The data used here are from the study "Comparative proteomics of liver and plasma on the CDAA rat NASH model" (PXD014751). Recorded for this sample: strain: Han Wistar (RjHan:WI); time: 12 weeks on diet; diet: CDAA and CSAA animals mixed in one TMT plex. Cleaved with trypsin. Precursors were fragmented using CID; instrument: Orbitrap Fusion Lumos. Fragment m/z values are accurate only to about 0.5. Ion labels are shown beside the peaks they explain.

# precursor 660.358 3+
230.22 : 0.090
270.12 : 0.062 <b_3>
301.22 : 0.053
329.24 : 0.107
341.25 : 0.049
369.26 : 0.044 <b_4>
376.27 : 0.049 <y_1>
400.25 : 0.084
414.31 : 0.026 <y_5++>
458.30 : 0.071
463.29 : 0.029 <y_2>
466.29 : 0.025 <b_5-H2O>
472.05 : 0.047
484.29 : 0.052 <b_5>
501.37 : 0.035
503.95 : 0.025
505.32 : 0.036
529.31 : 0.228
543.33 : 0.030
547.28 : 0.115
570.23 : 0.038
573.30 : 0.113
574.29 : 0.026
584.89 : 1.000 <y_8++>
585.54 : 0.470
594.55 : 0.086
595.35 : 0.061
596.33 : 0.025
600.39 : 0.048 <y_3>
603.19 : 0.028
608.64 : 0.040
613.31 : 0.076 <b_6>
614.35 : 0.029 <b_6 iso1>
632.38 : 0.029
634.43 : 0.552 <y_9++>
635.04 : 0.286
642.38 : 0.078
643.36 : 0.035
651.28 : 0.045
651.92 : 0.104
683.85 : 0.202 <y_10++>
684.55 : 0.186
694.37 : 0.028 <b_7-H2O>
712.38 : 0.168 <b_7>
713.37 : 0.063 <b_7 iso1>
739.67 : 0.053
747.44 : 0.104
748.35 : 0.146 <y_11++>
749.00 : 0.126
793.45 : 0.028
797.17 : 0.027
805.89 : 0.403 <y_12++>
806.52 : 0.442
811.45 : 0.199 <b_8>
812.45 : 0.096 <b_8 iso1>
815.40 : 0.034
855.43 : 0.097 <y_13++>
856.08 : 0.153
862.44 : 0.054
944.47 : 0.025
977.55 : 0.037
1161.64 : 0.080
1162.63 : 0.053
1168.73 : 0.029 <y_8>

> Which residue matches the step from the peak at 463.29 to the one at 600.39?
The spacing of 137.10 matches histidine (H), whose residue mass is 137.06.

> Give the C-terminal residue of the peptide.
Lysine, K.

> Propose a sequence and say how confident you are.
VGLVDEVVPEDQVHSK[+229.1629] [99%]

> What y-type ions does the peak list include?
y1, y2, y3, y5, y8, y9, y10, y11, y12 and y13.

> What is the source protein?
Enoyl-CoA delta isomerase 1, mitochondrial (Eci1, P23965), residues 207 to 222.